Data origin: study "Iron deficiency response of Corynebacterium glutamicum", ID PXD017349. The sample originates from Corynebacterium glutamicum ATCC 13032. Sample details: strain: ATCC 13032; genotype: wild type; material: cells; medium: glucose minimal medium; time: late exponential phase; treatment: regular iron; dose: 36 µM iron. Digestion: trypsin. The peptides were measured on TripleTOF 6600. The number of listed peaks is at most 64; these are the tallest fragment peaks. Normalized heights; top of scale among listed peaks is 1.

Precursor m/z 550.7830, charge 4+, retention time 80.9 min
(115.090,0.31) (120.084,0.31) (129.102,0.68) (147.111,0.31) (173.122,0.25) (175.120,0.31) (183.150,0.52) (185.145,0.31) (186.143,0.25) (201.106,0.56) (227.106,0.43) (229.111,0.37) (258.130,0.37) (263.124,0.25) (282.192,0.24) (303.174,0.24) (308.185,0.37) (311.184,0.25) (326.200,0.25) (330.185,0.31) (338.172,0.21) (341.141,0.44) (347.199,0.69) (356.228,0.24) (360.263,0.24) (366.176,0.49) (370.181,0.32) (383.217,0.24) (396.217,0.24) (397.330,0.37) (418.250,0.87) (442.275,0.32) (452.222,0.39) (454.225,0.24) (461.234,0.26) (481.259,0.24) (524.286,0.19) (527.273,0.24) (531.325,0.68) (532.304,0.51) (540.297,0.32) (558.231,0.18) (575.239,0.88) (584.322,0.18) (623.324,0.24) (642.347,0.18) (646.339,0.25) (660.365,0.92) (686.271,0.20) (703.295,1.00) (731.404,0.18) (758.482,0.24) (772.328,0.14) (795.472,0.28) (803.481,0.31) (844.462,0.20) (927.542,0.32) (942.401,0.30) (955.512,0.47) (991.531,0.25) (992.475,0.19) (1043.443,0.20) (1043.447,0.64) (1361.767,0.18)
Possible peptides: {"TSRDDQPQDLLSLAELAATR": "strong"}
Elemental formula: C91H154N28O35
Precursor error: -4.7 ppm
Bonds covered: 8 of 19
Taxon: Corynebacterium glutamicum
Observed mass: 2199.103 Da
Order not shown by the fragments: T1-D5, P7-D9, L10-L13, L16-A17, A18-T19
Fragment matches:
(115.090,0.31) [unknown] (120.084,0.31) [unknown] (129.102,0.68) [unknown] (147.111,0.31) [unknown] (173.122,0.25) [unknown] (175.120,0.31) [y1] (183.150,0.52) [unknown] (185.145,0.31) [unknown] (186.143,0.25) [unknown] (201.106,0.56) [unknown] (227.106,0.43) [unknown] (229.111,0.37) [unknown] (258.130,0.37) [unknown] (263.124,0.25) [unknown] (282.192,0.24) [unknown] (303.174,0.24) [unknown] (308.185,0.37) [unknown] (311.184,0.25) [unknown] (326.200,0.25) [unknown] (330.185,0.31) [unknown] (338.172,0.21) [unknown] (341.141,0.44) [unknown] (347.199,0.69) [y3] (356.228,0.24) [unknown] (360.263,0.24) [unknown] (366.176,0.49) [unknown] (370.181,0.32) [unknown] (383.217,0.24) [unknown] (396.217,0.24) [unknown] (397.330,0.37) [unknown] (418.250,0.87) [unknown] (442.275,0.32) [unknown] (452.222,0.39) [unknown] (454.225,0.24) [int. PQDL] (461.234,0.26) [unknown] (481.259,0.24) [unknown] (524.286,0.19) [unknown] (527.273,0.24) [unknown] (531.325,0.68) [y5] (532.304,0.51) [unknown] (540.297,0.32) [unknown] (558.231,0.18) [unknown] (575.239,0.88) [b5] (584.322,0.18) [unknown] (623.324,0.24) [unknown] (642.347,0.18) [y6-18] (646.339,0.25) [unknown] (660.365,0.92) [y6] (686.271,0.20) [b6-17] (703.295,1.00) [b6] (731.404,0.18) [y7] (758.482,0.24) [unknown] (772.328,0.14) [unknown] (795.472,0.28) [unknown] (803.481,0.31) [unknown] (844.462,0.20) [unknown] (927.542,0.32) [unknown] (942.401,0.30) [unknown] (955.512,0.47) [unknown] (991.531,0.25) [unknown] (992.475,0.19) [unknown] (1043.443,0.20) [b9] (1043.447,0.64) [unknown] (1361.767,0.18) [unknown]